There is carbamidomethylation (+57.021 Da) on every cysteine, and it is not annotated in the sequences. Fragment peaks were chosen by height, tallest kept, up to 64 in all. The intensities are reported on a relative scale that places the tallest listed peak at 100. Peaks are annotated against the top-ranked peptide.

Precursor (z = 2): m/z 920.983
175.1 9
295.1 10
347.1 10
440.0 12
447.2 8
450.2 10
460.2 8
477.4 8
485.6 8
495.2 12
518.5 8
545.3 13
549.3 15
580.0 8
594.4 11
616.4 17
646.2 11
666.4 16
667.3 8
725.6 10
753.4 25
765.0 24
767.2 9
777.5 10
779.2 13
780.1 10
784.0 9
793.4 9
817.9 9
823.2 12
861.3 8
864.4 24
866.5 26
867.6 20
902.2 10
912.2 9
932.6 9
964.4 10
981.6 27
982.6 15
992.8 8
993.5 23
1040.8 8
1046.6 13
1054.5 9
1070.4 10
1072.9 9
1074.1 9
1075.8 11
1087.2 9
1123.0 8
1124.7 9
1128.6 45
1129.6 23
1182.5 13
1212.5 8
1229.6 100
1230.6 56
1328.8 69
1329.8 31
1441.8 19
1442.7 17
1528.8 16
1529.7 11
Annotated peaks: y1 (175.1); b4-H2O (295.1); b6-H2O (495.2); y4 (545.3); b7-H2O (594.4); y5 (616.4); y6 (753.4); y13^2 (765.0); y7 (866.5); precursor-H2O^2 (912.2); y8-NH3 (964.4); y8 (981.6); y8 13C (982.6); y9 (1128.6); y9 13C (1129.6); y10 (1229.6); y10 13C (1230.6); y11 (1328.8); y11 13C (1329.8); y12 (1441.8); y12 13C (1442.7); y13 (1528.8); y13 13C (1529.7)
Best candidate: GGPTSLVTFDIHALQER (very strong, 99%)
Modified residues: none | Formula: C81H129N23O26 | Cleavages seen: 11 of 16 | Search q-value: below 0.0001 | Precursor neutral mass: 1839.951 Da | Stretches of unproven order: G1-T4, L14-E16

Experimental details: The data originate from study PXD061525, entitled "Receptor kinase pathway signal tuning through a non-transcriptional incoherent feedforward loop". The sample was prepared from Arabidopsis thaliana. The peptides result from digestion with trypsin. Instrument | Orbitrap Fusion. Expect fragment mass errors of up to 0.5 m/z.